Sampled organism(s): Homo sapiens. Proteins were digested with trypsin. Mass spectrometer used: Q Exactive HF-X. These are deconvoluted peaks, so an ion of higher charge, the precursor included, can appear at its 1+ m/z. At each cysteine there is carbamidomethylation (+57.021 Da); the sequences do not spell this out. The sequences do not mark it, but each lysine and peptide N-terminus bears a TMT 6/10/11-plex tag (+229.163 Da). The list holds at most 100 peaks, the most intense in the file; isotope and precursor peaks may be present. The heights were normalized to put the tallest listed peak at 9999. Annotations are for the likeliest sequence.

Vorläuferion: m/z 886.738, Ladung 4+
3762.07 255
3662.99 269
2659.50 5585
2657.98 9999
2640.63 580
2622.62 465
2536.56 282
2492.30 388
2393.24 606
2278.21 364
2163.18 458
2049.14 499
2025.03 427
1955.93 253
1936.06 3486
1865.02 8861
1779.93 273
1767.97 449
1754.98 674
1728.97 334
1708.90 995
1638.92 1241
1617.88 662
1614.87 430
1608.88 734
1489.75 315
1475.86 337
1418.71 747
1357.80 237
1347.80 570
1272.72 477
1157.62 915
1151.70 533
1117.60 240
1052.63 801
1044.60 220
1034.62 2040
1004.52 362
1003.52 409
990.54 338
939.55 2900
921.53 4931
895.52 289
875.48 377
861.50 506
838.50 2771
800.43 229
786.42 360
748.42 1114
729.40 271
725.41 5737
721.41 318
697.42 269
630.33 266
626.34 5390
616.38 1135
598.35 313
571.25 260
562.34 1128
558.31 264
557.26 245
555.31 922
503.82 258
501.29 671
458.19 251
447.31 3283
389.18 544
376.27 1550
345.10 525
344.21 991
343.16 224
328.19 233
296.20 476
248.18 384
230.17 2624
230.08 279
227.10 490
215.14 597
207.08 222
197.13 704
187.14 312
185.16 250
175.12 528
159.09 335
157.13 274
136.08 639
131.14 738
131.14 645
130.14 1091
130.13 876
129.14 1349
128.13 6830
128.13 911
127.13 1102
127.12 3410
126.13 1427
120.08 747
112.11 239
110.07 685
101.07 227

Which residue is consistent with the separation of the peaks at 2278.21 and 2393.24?
The difference is 115.03, which corresponds to aspartate (D), residue mass 115.03.

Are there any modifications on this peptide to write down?
Modifications to report: none.

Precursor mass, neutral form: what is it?
3542.923 Da, which is the difference m/z − 1.00728 multiplied by 4.

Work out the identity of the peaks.
101.07 imm(Q); 126.13 reporter; 127.12 reporter; 127.13 reporter; 128.13 reporter; 128.13 reporter; 129.14 reporter; 130.13 reporter; 130.14 reporter; 131.14 reporter; 131.14 reporter; 136.08 imm(Y); 159.09 imm(W); 187.14 LT-CO internal; 197.13 LT-H2O internal; 215.14 LT internal; 227.10 PE internal; 230.08 DN internal; 230.17 tag ion; 328.19 LVD internal; 343.16 DNL internal; 344.21 b1; 345.10 DDN internal; 376.27 y1; 447.31 y2; 458.19 DDNL internal; 555.31 b3; 562.34 y3; 598.35 a4; 626.34 b4; 697.42 a5; 725.41 b5; 748.42 y4; 838.50 b6; 861.50 y5; 875.48 y10-H2O 2+; 921.53 b7-H2O; 939.55 b7; 990.54 y6; 1004.52 PEYQKE internal; 1034.62 b8-H2O; 1052.63 b8; 1151.70 b9; 1347.80 y7; 1475.86 y8; 1608.88 b13; 1638.92 y9; 1767.97 y10; 1865.02 y11; 1936.06 y12; 2049.14 y13; 2163.18 y14; 2278.21 y15; 2393.24 y16; 2492.30 y17

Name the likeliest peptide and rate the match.
NPNAVLTLVDDNLAPEYQKELWDAK
Estimated confidence: very strong

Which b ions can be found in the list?
b1, b3, b4, b5, b6, b7, b8, b9 and b13.

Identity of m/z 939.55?
m/z 939.55 = b7; the first 7 residues (NPNAVLT), charge 1+.

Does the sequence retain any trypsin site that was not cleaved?
1 in total, after K19.

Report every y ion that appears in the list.
y1, y2, y3, y4, y5, y6, y7, y8, y9, y10, y11, y12, y13, y14, y15, y16 and y17.